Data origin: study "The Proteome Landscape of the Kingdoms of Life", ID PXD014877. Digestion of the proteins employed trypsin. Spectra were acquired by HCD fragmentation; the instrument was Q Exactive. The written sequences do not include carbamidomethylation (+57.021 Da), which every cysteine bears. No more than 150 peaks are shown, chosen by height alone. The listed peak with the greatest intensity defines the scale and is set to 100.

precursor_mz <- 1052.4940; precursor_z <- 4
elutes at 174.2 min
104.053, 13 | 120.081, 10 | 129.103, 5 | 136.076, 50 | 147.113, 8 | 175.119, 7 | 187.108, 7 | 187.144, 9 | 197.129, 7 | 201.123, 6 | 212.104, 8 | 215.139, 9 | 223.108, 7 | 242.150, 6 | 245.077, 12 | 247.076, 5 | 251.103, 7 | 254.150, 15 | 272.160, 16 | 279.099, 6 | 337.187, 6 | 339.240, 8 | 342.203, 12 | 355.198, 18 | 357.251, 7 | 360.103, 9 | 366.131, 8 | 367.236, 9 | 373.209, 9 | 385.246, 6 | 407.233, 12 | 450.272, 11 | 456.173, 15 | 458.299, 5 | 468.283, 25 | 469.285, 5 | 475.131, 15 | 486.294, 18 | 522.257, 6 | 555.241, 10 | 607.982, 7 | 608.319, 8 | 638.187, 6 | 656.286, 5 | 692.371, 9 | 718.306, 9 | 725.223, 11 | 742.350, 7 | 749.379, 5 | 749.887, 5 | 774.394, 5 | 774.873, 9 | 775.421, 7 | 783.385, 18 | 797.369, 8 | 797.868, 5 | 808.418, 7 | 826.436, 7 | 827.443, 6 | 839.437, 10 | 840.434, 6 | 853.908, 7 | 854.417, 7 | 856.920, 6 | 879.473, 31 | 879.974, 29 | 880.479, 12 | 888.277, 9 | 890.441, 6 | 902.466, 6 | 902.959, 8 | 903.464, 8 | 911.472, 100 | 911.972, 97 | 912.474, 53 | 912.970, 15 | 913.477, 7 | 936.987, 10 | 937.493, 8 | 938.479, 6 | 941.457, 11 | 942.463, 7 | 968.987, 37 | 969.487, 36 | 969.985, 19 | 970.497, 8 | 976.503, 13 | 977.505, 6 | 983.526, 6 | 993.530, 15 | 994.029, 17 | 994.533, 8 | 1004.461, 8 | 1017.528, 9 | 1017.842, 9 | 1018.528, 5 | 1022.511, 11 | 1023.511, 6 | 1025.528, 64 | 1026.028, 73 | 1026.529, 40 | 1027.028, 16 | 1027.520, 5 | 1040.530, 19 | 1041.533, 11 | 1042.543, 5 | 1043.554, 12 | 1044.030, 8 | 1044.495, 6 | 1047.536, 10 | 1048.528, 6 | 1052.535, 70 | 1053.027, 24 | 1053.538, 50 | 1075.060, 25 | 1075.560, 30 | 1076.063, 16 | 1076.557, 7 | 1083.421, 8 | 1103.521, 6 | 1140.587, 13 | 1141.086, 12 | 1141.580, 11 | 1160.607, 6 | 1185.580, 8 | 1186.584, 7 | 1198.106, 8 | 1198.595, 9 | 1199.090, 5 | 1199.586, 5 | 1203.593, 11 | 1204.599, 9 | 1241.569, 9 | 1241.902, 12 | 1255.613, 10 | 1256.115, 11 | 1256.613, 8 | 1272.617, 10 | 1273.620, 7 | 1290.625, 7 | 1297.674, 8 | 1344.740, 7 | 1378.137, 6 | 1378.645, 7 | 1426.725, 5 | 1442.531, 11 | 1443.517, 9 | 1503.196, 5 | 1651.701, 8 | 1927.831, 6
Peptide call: no peptide assigned
Observed mass: 4205.947 Da